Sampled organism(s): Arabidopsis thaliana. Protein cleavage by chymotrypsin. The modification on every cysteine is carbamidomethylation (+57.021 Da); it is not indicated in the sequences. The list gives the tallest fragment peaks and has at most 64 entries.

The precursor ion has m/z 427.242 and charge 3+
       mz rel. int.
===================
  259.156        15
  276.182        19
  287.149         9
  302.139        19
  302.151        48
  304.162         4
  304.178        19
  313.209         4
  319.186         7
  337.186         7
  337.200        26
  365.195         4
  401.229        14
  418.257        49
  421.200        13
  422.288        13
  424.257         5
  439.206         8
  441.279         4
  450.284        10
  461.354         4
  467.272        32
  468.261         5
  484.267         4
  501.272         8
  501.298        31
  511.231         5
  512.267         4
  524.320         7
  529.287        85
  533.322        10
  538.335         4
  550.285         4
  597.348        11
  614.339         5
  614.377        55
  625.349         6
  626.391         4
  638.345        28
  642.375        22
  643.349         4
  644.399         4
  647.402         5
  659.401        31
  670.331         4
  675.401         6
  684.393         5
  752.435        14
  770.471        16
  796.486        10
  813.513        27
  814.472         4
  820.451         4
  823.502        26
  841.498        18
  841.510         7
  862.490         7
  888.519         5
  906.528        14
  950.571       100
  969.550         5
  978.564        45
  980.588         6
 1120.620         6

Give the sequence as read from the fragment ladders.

The precursor at m/z 427.242, charge 3+, has a neutral mass of 1278.704 Da.

y series, C-terminal residue first, counted from water plus a proton (19.018):
y2 302.151: +283.133 = a gap that may be P + W (this step gives no order)
y3 439.206: +137.055 = H
y5 638.345: +199.139 = a gap that may be A + K (this step gives no order)
From the final y ion to the full peptide (MH+): 641.37 = residues not identified by this step

b ladder, read from the N-terminal end, beginning with a proton (1.007):
b2 304.178: +303.171 = a gap that may be F + R (this step gives no order)
b3 401.229: +97.051 = P
b4 529.287: +128.058 = Q
b5 642.375: +113.088 = L/I
b6 770.471: +128.096 = K
b7 841.510: +71.039 = A
b8 978.564: +137.054 = H
Remaining mass between the last b ion and MH+ - H2O: 283.14 = a gap that may be P + W (this step gives no order)

These singly charged ions give only part of the sequence: [303.171 Da]PQLKAH[283.133 Da]. Any L could be I.

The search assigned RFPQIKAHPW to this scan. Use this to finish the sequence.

303.171 Da is RF, whose residues add up to 303.170.
283.133 Da is PW, whose residues add up to 283.132.
Calculated mass 1278.699 Da; observed 1278.704 Da.

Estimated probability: 99%
Annotated peaks: 302.151 [y2] | 439.206 [y3] | 638.345 [y5] | 304.178 [b2] | 401.229 [b3] | 529.287 [b4] | 642.375 [b5] | 770.471 [b6] | 841.510 [b7] | 978.564 [b8] | 421.200 [y3-H2O] | 287.149 [b2-NH3] | 512.267 [b4-NH3] | 625.349 [b5-NH3] | 823.502 [b7-H2O] | 276.182 [a2] | 501.298 [a4] | 614.377 [a5] | 813.513 [a7] | 950.571 [a8] | 337.200 [int. KAH] | 450.284 [int. IKAH] | 538.335 [int. PQIKA]